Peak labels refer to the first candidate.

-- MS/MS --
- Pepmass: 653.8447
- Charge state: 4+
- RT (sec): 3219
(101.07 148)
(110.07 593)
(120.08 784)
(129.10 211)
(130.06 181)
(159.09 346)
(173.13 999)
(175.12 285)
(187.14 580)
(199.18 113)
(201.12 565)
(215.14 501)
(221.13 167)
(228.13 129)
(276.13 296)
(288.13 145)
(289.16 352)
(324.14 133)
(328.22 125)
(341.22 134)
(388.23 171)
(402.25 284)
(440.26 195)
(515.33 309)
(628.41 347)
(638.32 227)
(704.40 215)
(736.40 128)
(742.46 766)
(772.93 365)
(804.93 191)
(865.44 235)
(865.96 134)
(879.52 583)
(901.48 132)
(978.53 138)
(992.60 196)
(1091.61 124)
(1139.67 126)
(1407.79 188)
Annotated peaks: y1 = 175.12, y2 = 289.16, y3 = 402.25, y4 = 515.33, y5 = 628.41, y6 = 742.46, y7 = 879.52, y7++ = 440.26, y8 = 992.60, y9 = 1139.67, y12++ = 736.40, y13++ = 804.93, b2 = 201.12, y12-CH4SO = 1407.79, y12-CH4SO++ = 704.40, y13-CH4SO++ = 772.93, a2 = 173.13, int. NL = 228.13, int. FQ = 276.13, int. WH = 324.14, int. NLI = 341.22, immonium Q = 101.07, immonium H = 110.07, immonium F = 120.08, immonium W = 159.09
Proposed peptides:
* LSLGTFQAWHGM(+15.99)QFLHNLILNR, 0.99
Modified residues: oxidation on M12
Elemental formula: C120H182N34O30S
Calculated monoisotopic mass: 2611.3482 Da
Cleavages seen: 12 of 21
Organism: Homo sapiens
Measured neutral mass: 2611.350 Da
Residues the ladder does not order: L1-S2, L3-W9, G11-Q13

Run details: The sample originates from Homo sapiens. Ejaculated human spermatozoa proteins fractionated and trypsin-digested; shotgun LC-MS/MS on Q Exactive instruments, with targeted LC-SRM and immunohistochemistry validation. For digestion, trypsin was used. Fragmentation was carried out by HCD.